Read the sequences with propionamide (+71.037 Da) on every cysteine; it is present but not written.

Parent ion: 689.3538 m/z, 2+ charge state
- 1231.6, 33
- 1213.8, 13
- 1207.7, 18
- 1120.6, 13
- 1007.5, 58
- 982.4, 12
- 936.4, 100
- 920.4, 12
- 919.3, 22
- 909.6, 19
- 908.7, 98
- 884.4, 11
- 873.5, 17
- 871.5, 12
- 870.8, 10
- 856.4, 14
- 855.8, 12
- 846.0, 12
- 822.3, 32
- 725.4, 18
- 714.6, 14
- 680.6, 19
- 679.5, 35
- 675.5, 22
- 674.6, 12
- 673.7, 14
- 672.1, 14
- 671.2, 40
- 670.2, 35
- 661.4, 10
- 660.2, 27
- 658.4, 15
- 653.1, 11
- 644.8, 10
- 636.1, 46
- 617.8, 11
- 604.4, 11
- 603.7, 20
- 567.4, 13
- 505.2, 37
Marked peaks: [(505.2, "y4"), (636.1, "y5 +M"), (822.3, "y6 +W"), (936.4, "y7 +N"), (1007.5, "y8 +A"), (1120.6, "y9 +L"), (1207.7, "y10 +S"), (604.4, "y10++"), (873.5, "b8"), (1231.6, "b11 +CLA"), (919.3, "y7-NH3"), (725.4, "b7-NH3"), (856.4, "b8-NH3"), (920.4, "y7-NH3 13C")]
ID: GISLANWMCLAK (almost certain)
Calculated mass: 1376.6945 Da; Error: -1.0 ppm; Bond coverage: 8 of 11; Protein: Lysozyme C (LYZ, P61626); Measured neutral mass: 1376.693 Da

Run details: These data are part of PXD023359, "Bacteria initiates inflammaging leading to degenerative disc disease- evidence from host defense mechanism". Taxonomy: Homo sapiens. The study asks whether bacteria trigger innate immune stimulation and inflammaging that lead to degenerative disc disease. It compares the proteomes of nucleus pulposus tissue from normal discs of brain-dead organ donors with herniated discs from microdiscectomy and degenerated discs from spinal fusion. Recorded for this sample: clinical group: normal disc. The protein sample was treated with trypsin for digestion. Fragment spectra were generated by CID and measured on LTQ Orbitrap Velos. The fragment scans are low resolution (about ±0.5 m/z).